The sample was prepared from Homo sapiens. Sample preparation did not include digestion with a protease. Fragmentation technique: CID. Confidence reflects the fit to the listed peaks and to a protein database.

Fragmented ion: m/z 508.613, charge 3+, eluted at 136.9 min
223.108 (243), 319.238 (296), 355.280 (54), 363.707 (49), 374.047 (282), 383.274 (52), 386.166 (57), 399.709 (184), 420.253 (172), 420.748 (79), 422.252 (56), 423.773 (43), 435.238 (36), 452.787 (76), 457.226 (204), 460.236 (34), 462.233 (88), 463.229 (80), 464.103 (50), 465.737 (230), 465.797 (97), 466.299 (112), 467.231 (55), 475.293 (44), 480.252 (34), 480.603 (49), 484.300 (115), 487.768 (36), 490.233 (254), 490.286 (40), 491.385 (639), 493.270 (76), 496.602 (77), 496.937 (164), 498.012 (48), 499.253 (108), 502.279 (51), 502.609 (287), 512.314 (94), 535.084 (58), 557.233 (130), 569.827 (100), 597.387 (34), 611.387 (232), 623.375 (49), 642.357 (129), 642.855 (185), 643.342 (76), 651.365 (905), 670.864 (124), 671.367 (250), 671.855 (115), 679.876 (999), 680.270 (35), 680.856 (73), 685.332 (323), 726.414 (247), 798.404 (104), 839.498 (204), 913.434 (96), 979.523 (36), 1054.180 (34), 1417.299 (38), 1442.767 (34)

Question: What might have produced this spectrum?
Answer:
* RLLEVDLKNGYGF (firm)

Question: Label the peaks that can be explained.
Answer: y2 = 223.11 | a3 = 355.28 | b6^2+ = 363.71 | b3 = 383.27 | y3 = 386.17 | y7^2+ = 399.71 | b7^2+ = 420.25 | y8^2+ = 457.23 | internal-KNGY = 463.23 | b8-H2O^2+ = 475.29 | b8^2+ = 484.30 | parent-H2O^3+ = 502.61 | b4 = 512.31 | y5 = 557.23 | b10^2+ = 569.83 | b5 = 611.39 | b11-H2O^2+ = 642.36 | b11-NH3^2+ = 642.86 | b11^2+ = 651.37 | b12-H2O^2+ = 670.86 | b12-NH3^2+ = 671.37 | b12^2+ = 679.88 | y6 = 685.33 | b6 = 726.41 | y7 = 798.40 | b7 = 839.50 | y8 = 913.43

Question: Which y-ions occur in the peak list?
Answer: y2, y3, y5, y6, y7 and y8.

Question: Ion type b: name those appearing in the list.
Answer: b3, b4, b5, b6, b7, b8, b10, b11 and b12.